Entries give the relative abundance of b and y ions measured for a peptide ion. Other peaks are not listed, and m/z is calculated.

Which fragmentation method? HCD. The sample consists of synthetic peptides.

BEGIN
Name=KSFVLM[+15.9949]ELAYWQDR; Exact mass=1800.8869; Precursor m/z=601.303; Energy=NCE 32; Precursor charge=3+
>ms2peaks
  175.119;16 "y1"
  290.146;8 "y2"
  302.646;3 "y4(2+)"
  361.699;13 "b6(2+)"
  363.203;1 "b3"
  384.177;8 "y5(2+)"
  418.204;32 "y3"
  426.220;10 "b7(2+)"
  462.271;13 "b4"
  575.355;32 "b5"
  604.284;78 "y4"
  722.391;16 "b6"
  767.347;88 "y5"
  838.384;100 "y6"
  851.433;69 "b7"
  951.468;10 "y7"
  964.517;14 "b8"
  1035.554;18 "b9"
  1080.511;9 "y8"
  1198.618;4 "b10"
END

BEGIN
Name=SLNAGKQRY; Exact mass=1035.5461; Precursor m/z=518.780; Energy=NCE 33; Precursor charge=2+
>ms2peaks
  182.081;3 "y1"
  201.123;29 "b2"
  315.166;19 "b3"
  326.182;6 "y5(2+)"
  338.182;5 "y2"
  361.701;13 "y6(2+)"
  386.203;4 "b4"
  418.722;53 "y7(2+)"
  428.243;5 "b8(2+)"
  466.241;27 "y3"
  475.264;15 "y8(2+)"
  594.336;10 "y4"
  651.357;68 "y5"
  699.378;2 "b7"
  722.394;56 "y6"
  836.437;100 "y7"
END

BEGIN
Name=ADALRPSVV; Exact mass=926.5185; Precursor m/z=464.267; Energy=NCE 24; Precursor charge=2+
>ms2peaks
  118.086;53 "y1"
  187.071;45 "b2"
  217.155;9 "y2"
  258.108;23 "b3"
  304.187;1 "y3"
  312.677;1 "b6(2+)"
  356.193;5 "b7(2+)"
  371.193;3 "b4"
  371.235;4 "y7(2+)"
  401.239;33 "y4"
  405.727;28 "b8(2+)"
  428.748;2 "y8(2+)"
  527.294;42 "b5"
  557.341;38 "y5"
  670.425;39 "y6"
  711.378;31 "b7"
  741.462;85 "y7"
  810.447;100 "b8"
  856.489;19 "y8"
END

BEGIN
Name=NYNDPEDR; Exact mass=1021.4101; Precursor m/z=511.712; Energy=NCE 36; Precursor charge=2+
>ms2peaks
  175.119;16 "y1"
  258.624;4 "y4(2+)"
  278.114;6 "b2"
  290.146;10 "y2"
  392.156;1 "b3"
  419.188;4 "y3"
  516.241;100 "y4"
  631.268;8 "y5"
  745.311;18 "y6"
  908.374;2 "y7"
END

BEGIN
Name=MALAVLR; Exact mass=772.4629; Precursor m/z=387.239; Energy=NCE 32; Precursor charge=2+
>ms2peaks
  175.119;51 "y1"
  203.085;72 "b2"
  288.203;24 "y2"
  316.169;17 "b3"
  387.206;17 "b4"
  387.271;50 "y3"
  458.309;78 "y4"
  571.393;100 "y5"
  642.430;79 "y6"
END

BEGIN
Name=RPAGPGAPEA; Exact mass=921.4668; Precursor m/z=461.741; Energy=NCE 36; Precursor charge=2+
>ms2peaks
  219.098;5 "y2"
  240.140;1 "b5(2+)"
  254.161;1 "b2"
  268.651;3 "b6(2+)"
  304.169;10 "b7(2+)"
  316.150;36 "y3"
  325.198;1 "b3"
  352.696;2 "b8(2+)"
  382.220;4 "b4"
  387.187;1 "y4"
  479.272;1 "b5"
  536.294;26 "b6"
  607.331;100 "b7"
  704.384;1 "b8"
  833.426;5 "b9"
END

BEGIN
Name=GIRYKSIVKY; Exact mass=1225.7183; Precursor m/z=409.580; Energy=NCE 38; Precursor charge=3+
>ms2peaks
  164.111;2 "b3(2+)"
  171.113;16 "b2"
  182.081;49 "y1"
  261.668;1 "y4(2+)"
  309.690;3 "b5(2+)"
  310.176;79 "y2"
  327.214;100 "b3"
  353.206;30 "b6(2+)"
  369.231;1 "y6(2+)"
  409.245;24 "y3"
  409.748;7 "b7(2+)"
  490.277;21 "b4"
  522.329;3 "y4"
  523.329;2 "b9(2+)"
  585.356;2 "y9(2+)"
  609.361;6 "y5"
  618.372;65 "b5"
  705.404;23 "b6"
  818.488;18 "b7"
  917.557;6 "b8"
END

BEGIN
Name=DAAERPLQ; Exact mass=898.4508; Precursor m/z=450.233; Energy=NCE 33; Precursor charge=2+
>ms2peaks
  147.076;79 "y1"
  187.071;60 "b2"
  258.108;10 "b3"
  260.160;6 "y2"
  272.130;2 "b5(2+)"
  320.656;1 "b6(2+)"
  357.213;12 "y3"
  377.198;1 "b7(2+)"
  513.314;25 "y4"
  543.252;9 "b5"
  642.357;52 "y5"
  713.394;100 "y6"
  753.389;8 "b7"
  784.431;2 "y7"
END

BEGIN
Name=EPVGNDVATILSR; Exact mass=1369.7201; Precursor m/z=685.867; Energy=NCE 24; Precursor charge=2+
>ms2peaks
  175.119;7 "y1"
  227.103;4 "b2"
  262.151;35 "y2"
  326.171;3 "b3"
  375.235;60 "y3"
  383.193;2 "b4"
  488.319;26 "y4"
  494.775;1 "y9(2+)"
  497.235;2 "b5"
  523.285;4 "y10(2+)"
  572.820;17 "y11(2+)"
  589.367;46 "y5"
  612.262;1 "b6"
  621.346;18 "y12(2+)"
  660.404;100 "y6"
  711.331;2 "b7"
  759.472;33 "y7"
  782.368;1 "b8"
  874.499;43 "y8"
  883.416;1 "b9"
  988.542;12 "y9"
  996.500;1 "b10"
  1045.564;38 "y10"
  1109.584;1 "b11"
  1144.632;9 "y11"
END

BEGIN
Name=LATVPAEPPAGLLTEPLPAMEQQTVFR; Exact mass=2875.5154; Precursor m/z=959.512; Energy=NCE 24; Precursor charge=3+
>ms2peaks
  175.119;5 "y1"
  185.128;3 "b2"
  286.176;11 "b3"
  322.187;10 "y2"
  385.245;20 "b4"
  421.256;3 "y3"
  522.303;2 "y4"
  553.334;2 "b6"
  603.800;100 "y10(2+)"
  660.342;2 "y11(2+)"
  682.377;17 "b7"
  708.869;67 "y12(2+)"
  773.390;7 "y13(2+)"
  778.421;7 "y6"
  779.430;19 "b8"
  823.914;4 "y14(2+)"
  876.483;3 "b9"
  880.456;3 "y15(2+)"
  907.463;9 "y7"
  947.520;9 "b10"
  1004.541;10 "b11"
  1038.504;8 "y8"
  1098.080;39 "y20(2+)"
  1109.541;3 "y9"
  1117.625;16 "b12"
  1206.594;76 "y10"
  1230.709;8 "b13"
  1246.646;29 "y23(2+)"
  1319.678;6 "y11"
  1331.757;4 "b14"
  1416.730;75 "y12"
  1460.800;12 "b15"
  1545.773;7 "y13"
  1646.821;5 "y14"
  1670.936;7 "b17"
END

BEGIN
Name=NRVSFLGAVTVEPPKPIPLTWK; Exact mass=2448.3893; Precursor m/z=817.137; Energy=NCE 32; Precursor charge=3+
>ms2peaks
  147.113;42 "y1"
  271.151;9 "b2"
  333.192;35 "y2"
  387.716;7 "b7(2+)"
  423.235;40 "b8(2+)"
  434.240;26 "y3"
  472.769;18 "b9(2+)"
  523.293;38 "b10(2+)"
  540.334;12 "y9(2+)"
  588.861;100 "y10(2+)"
  604.320;11 "b5"
  637.349;11 "b12(2+)"
  644.377;65 "y5"
  717.404;22 "b6"
  774.426;25 "b7"
  845.463;59 "b8"
  854.513;50 "y7"
  903.517;10 "b17(2+)"
  944.531;38 "b9"
  1045.579;33 "b10"
  1079.661;23 "y9"
  1144.647;16 "b11"
  1176.714;81 "y10"
  1273.690;95 "b12"
  1305.757;10 "y11"
END

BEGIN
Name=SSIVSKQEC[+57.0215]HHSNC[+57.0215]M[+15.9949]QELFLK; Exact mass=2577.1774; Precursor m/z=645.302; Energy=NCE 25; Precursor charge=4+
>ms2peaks
  147.113;15 "y1"
  175.071;22 "b2"
  260.197;6 "y2"
  288.155;14 "b3"
  387.224;5 "b4"
  407.265;5 "y3"
  520.349;11 "y4"
  542.762;7 "y8(2+)"
  552.240;16 "b14(3+)"
  601.252;8 "b15(3+)"
  643.938;9 "b16(3+)"
  649.392;16 "y5"
  686.952;17 "b17(3+)"
  702.317;5 "y16(3+)"
  724.647;9 "b18(3+)"
  731.328;43 "y17(3+)"
  747.841;7 "b13(2+)"
  764.350;100 "y18(3+)"
  777.451;17 "y6"
  802.045;65 "y19(3+)"
  827.857;6 "b14(2+)"
  831.056;8 "y20(3+)"
  901.374;7 "b15(2+)"
END